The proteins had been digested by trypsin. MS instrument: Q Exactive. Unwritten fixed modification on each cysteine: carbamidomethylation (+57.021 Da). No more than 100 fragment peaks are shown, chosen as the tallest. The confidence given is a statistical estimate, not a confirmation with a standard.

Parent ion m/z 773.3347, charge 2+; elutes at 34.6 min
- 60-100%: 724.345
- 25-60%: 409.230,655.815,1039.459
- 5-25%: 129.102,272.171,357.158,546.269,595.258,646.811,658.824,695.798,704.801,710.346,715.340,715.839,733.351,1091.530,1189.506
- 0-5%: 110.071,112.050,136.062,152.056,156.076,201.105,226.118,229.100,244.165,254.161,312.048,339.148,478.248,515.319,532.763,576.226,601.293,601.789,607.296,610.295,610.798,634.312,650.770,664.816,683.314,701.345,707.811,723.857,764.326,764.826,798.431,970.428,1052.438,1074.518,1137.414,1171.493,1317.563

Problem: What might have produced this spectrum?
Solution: MPQPSSGRES[+79.9663]PRH
Certainty: confident

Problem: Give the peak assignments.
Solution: y1 156.076 | y3 409.230 | y4 576.226 | y10 1189.506 | y10++ 595.258 | y11 1317.563 | y12++ 707.811 | b2 229.100 | b3 357.158 | b12++ 695.798 | y4-H3PO4 478.248 | y5-H3PO4 607.296 | y10-H3PO4 1091.530 | y10-H2O 1171.493 | y10-H3PO4++ 546.269 | y11-H3PO4++ 610.295 | y11-NH3++ 650.770 | y12-H3PO4++ 658.824 | b3-H2O 339.148 | b10-H3PO4 1039.459 | b12-H3PO4++ 646.811 | a2 201.105 | precursor-H3PO4++ 724.345 | precursor-H2O++ 764.326 | precursor-NH3++ 764.826 | internal PQ 226.118 | internal PR 254.161 | imm. H 110.071 | y11-H3PO4++ iso1 610.798

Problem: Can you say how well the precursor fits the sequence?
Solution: Computed m/z 773.3350, giving -0.4 ppm error.

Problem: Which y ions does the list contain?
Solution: y1, y3, y4, y10, y11 and y12.

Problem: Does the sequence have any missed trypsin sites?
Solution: Missed cleavages: 2; C-terminal to R8 and R12.